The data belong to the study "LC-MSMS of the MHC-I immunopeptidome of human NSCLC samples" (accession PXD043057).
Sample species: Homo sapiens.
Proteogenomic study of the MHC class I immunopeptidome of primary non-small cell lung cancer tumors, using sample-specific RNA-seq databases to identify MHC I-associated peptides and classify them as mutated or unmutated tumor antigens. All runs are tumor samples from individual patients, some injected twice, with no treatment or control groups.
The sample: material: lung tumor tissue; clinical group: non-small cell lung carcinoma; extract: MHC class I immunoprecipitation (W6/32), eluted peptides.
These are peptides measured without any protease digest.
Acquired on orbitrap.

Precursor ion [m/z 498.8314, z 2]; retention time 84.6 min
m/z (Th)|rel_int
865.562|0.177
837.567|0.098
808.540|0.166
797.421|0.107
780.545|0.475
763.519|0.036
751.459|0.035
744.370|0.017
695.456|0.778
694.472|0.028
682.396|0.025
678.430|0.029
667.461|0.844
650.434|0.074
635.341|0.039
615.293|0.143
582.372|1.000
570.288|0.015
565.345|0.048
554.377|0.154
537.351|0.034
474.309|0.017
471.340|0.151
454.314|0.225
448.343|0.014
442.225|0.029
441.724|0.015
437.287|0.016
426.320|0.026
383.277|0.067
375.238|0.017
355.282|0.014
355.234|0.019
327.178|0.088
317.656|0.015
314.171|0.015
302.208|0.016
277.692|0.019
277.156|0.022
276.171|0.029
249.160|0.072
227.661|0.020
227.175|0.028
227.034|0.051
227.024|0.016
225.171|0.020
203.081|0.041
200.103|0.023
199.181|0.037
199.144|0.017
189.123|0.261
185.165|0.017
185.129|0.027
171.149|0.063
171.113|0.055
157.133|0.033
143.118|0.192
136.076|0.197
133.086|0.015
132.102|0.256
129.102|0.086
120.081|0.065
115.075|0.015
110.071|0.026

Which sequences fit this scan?
RLLAQLLGL
Chance of being right: 99%

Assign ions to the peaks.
{"b5+": 582.37, "a6+": 667.46, "b6+": 695.46, "a7+": 780.55, "y2+": 189.12, "y1+": 132.10, "b4+": 454.31, "b8+": 865.56, "b7+": 808.54, "a5+": 554.38, "a8+": 837.57, "b3+": 383.28, "y2-H2O+": 171.11, "b5-NH3+": 565.35, "int(LL-CO)": 199.18, "int(LA-CO)": 157.13, "b6-NH3+": 678.43, "int(LL)": 227.18, "int(LA)": 185.13, "a4+": 426.32, "int(AQ)": 200.10, "b4++": 227.66, "int(QLL)": 355.23, "y3+": 302.21, "b4-NH3+": 437.29, "a3+": 355.28}